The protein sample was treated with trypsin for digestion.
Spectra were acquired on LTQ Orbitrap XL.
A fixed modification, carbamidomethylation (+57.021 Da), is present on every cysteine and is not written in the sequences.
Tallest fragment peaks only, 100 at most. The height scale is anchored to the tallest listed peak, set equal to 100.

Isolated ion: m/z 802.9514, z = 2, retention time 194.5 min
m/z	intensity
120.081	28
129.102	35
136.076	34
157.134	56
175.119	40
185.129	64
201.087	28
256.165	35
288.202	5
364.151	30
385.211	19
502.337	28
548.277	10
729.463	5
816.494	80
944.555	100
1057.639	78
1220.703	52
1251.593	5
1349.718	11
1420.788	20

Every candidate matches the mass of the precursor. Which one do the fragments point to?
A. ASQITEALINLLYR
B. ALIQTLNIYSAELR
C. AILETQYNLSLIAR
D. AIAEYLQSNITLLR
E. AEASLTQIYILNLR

Answer: D (AIAEYLQSNITLLR).

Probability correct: 99%
Ion assignments: 136.076 = imm Y | 157.134 = a2+ | 175.119 = y1+ | 185.129 = b2+ | 201.087 = internal-AE | 256.165 = b3+ | 288.202 = y2+ | 364.151 = internal-AEY | 385.211 = b4+ | 502.337 = y4+ | 548.277 = b5+ | 729.463 = y6+ | 816.494 = y7+ | 944.555 = y8+ | 1057.639 = y9+ | 1220.703 = y10+ | 1420.788 = y12+